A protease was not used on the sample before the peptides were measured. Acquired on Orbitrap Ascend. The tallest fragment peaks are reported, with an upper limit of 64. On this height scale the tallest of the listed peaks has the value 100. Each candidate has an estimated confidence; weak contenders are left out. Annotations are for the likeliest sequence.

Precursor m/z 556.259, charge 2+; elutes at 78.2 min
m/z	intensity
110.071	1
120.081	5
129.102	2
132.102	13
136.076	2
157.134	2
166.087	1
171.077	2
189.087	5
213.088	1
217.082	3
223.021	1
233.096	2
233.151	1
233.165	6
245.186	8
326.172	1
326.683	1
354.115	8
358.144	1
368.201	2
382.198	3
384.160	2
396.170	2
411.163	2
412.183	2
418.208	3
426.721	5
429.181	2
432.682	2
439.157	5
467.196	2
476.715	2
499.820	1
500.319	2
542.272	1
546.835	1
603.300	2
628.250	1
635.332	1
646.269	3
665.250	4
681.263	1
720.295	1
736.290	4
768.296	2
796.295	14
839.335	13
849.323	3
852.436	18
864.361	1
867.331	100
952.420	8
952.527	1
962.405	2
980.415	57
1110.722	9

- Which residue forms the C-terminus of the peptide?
  Leucine or isoleucine, symbol L/I.

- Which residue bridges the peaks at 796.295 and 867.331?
  The step is 71.036; alanine (A) has residue mass 71.037 and matches it.

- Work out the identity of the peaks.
  110.071 = imm(H) | 132.102 = y1 | 245.186 = y2 | 358.144 = internal PEM | 411.163 = a4 | 429.181 = internal PEMA | 439.157 = b4 | 665.250 = b6 | 768.296 = a7 | 796.295 = b7 | 839.335 = a8 | 849.323 = b8-H2O | 867.331 = b8 | 952.420 = a9 | 962.405 = b9-H2O | 980.415 = b9

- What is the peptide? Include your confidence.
  GEDHPEMALL, probability 99%

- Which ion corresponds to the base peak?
  m/z 867.331 represents b8, namely the first 8 residues (GEDHPEMA), charge 1+.

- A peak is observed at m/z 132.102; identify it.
  The m/z 132.102 peak is y1, meaning the last residue (L), charge 1+.

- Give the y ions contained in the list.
  y1 and y2.